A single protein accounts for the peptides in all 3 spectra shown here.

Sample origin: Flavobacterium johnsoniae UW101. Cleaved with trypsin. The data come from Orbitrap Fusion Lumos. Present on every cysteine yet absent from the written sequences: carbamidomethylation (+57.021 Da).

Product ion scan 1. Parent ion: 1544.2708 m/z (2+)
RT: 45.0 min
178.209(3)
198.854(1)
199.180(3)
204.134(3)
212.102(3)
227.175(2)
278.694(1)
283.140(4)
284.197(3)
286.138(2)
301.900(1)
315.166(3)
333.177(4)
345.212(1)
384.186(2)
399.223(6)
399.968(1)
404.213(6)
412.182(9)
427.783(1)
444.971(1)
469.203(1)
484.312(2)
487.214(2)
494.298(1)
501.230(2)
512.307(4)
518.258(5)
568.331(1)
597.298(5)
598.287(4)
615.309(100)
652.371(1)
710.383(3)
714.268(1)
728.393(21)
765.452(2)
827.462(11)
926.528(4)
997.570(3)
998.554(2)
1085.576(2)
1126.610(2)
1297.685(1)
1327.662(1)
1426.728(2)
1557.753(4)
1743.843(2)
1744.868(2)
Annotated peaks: 204.134 y2+ +GK, 333.177 y3+ +E, 404.213 y4+ +A, 518.258 y5+ +N, 615.309 y6+ +P, 728.393 y7+ +I, 827.462 y8+ +V, 926.528 y9+ +V, 997.570 y10+ +A, 1126.610 y11+ +E, 1297.685 y13+ +GN, 1426.728 y14+ +E, 1557.753 y15+ +M, 1743.843 y17+ +SV, 227.175 b2+ +II, 284.197 b3+ +G, 512.307 b5+ +ID, 998.554 b10+, 1085.576 b11+ +S, 315.166 y3-H2O+, 501.230 y5-NH3+, 597.298 y6-H2O+, 598.287 y6-NH3+, 710.383 y7-H2O+, 494.298 b5-H2O+, 765.452 b8-H2O+, 1327.662 b13-NH3+, 199.180 a2+, 484.312 a5+, 212.102 internal PN, 283.140 internal PNA, 286.138 internal GID, 399.223 internal IGID, 412.182 internal PNAE, 469.203 internal PNAEG
Proposed peptide: IIGIDLGTTNSCVSVMEGNEAVVIPNAEGK 0.99

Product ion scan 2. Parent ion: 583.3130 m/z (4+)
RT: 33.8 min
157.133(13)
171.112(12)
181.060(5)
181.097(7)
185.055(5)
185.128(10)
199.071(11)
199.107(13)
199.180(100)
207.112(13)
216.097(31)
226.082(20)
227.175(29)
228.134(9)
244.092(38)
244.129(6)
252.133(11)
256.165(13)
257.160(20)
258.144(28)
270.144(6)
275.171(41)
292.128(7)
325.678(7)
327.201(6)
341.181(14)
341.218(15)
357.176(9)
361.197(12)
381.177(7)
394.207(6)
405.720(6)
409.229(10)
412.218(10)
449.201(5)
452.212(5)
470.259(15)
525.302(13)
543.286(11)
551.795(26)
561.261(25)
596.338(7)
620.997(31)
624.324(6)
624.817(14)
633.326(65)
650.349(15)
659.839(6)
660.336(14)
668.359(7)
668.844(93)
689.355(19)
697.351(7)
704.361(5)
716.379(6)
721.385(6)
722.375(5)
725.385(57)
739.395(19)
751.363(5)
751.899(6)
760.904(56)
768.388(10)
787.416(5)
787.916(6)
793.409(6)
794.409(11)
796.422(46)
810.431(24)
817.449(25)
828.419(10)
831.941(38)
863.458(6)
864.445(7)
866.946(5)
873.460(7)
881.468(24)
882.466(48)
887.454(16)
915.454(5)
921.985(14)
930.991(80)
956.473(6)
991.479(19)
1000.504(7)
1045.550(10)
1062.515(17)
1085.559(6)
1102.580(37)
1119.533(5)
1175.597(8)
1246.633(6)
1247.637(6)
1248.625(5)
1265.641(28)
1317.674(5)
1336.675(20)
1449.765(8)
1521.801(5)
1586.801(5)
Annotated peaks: 275.171 y2+ +QK, 561.261 y5+ +GND, 689.355 y6+ +K, 817.449 y7+ +K, 409.229 y7++, 1045.550 y9+ +LD, 1102.580 y10+ +G, 551.795 y10++, 1265.641 y11+ +Y, 633.326 y11++, 1336.675 y12+ +A, 668.844 y12++, 1449.765 y13+ +L, 725.385 y13++, 760.904 y14++ +A, 796.422 y15++ +A, 831.941 y16++ +A, 882.466 y17++ +T, 930.991 y18++ +P, 620.997 y18+++, 227.175 b2+ +II, 341.218 b3+ +N, 470.259 b4+ +E, 668.359 b6+ +PT, 739.395 b7+ +A, 810.431 b8+ +A, 881.468 b9+ +A, 257.160 y2-H2O+, 258.144 y2-NH3+, 915.454 y8-NH3+, 1085.559 y10-NH3+, 543.286 y10-NH3++, 1247.637 y11-H2O+, 1248.625 y11-NH3+, 624.324 y11-H2O++, 624.817 y11-NH3++, 659.839 y12-H2O++, 660.336 y12-NH3++, 716.379 y13-H2O++, 751.899 y14-H2O++, 787.416 y15-H2O++, 787.916 y15-NH3++, 873.460 y17-H2O++, 921.985 y18-H2O++, 650.349 b6-H2O+, 721.385 b7-H2O+, 722.375 b7-NH3+, 793.409 b8-NH3+, 863.458 b9-H2O+, 864.445 b9-NH3+, 199.180 a2+, 157.133 internal AL-CO, 171.112 internal GL, 181.097 internal PT-H2O, 185.128 internal AL, 199.107 internal PT, 216.097 internal NE-CO, 226.082 internal NE-H2O, 228.134 internal IN, 244.092 internal NE, 244.129 internal DK, 252.133 internal PTA-H2O, 256.165 internal AAL, 270.144 internal PTA, 292.128 internal AYG, 327.201 internal AAAL, 341.181 internal PTAA, 357.176 internal INE, 412.218 internal PTAAA, 449.201 internal YGLD, 525.302 internal PTAAAL
Proposed peptide: IINEPTAAALAYGLDKKGNDQK 0.99

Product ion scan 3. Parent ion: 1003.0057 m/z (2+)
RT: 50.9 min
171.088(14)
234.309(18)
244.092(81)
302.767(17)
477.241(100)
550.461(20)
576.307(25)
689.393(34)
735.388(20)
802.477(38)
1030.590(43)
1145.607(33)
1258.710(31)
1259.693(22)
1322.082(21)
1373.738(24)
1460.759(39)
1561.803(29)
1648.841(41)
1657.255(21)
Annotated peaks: 477.241 y5+, 576.307 y6+ +V, 689.393 y7+ +L, 802.477 y8+ +I, 1030.590 y10+ +EV, 1145.607 y11+ +D, 1258.710 y12+ +I, 1373.738 y13+ +D, 1460.759 y14+ +S, 1561.803 y15+ +T, 1648.841 y16+ +S, 244.092 b3+ +DAG
Proposed peptide: DAGLSTSDIDEVILVGGSTR 0.99

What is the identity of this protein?
Chaperone protein DnaK (dnaK, A5FGL1).

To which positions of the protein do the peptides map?
IIGIDLGTTNSCVSVMEGNEAVVIPNAEGK (4-33), IINEPTAAALAYGLDKKGNDQK (166-187), DAGLSTSDIDEVILVGGSTR (320-339).

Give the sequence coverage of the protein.
Residue count: 72 covered of 627 total (11%).